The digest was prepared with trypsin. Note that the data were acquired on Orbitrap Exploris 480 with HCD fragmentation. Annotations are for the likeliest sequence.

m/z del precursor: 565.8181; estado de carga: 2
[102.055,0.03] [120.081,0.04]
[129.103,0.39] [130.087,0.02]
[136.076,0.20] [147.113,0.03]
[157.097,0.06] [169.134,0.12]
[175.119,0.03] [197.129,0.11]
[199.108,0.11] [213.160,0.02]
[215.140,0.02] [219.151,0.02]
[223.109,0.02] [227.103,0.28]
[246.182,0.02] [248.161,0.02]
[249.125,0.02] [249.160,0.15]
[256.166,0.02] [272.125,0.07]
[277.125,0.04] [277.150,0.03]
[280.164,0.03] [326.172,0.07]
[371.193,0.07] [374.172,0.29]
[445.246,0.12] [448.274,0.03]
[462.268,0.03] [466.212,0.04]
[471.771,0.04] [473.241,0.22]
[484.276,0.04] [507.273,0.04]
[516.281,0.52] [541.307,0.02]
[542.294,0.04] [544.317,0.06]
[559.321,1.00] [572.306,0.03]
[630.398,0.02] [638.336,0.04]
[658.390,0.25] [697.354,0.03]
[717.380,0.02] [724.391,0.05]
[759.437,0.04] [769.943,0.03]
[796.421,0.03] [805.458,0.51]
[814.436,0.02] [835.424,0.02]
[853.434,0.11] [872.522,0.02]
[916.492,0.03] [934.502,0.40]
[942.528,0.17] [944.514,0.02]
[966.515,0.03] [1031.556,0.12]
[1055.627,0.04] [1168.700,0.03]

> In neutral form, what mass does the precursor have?
The neutral mass is 1129.622 Da, from (m/z − 1.00728) × 2.

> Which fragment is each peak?
559.321 y5+ | 516.281 y9++ | 805.458 y7+ | 934.502 y8+ | 374.172 int PEF | 227.103 int PE | 658.390 y6+ | 473.241 b4+ | 1031.556 y9+ | 445.246 y4-NH3+ | 169.134 a2+ | 197.129 b2+ | 199.108 int PE-CO | 326.172 b3+ | 544.317 a5+ | 507.273 y9-H2O++ | 542.294 y5-NH3+ | 120.081 Imm-F | 175.119 y1+ | 280.164 y5++ | 102.055 Imm-E | 572.306 b5+ | 462.268 y4+ | 916.492 y8-H2O+ | 541.307 y5-H2O+

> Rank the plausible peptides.
VPEFVPSLSR
Confidence: 99%
Runners-up: -